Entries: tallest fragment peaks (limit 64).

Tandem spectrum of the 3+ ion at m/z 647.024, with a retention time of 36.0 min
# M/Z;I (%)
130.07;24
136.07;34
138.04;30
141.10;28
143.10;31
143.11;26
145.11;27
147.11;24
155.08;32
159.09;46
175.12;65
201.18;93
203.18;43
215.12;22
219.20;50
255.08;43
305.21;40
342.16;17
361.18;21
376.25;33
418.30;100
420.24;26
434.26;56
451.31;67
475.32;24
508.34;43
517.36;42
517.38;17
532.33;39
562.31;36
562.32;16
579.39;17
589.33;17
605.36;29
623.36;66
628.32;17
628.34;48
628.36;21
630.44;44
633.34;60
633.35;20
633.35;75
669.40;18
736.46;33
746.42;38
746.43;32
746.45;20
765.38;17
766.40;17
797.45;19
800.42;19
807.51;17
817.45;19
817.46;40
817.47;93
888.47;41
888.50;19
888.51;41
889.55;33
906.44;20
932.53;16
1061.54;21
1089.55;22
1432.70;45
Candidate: (itraq8)-IVLSGGTTMFPGIADR
Conf.: 80%
Other possibilities: n/a
Precursor neutral mass: 1938.050 Da
Assignments: 175.12 is y1, 361.18 is y3, 628.34 is y6, 906.44 is y8, 418.30 is b1, 517.36 is b2, 630.44 is b3

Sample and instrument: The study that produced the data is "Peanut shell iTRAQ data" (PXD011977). The sample derives from Arachis hypogaea. Conditions of this sample: run type: fraction series; material: shell; extract: high-pH reversed-phase peptide fraction; itraq channels: mixed treatment conditions. Proteins were proteolysed with trypsin. Measurements were performed with TripleTOF 5600 as the instrument.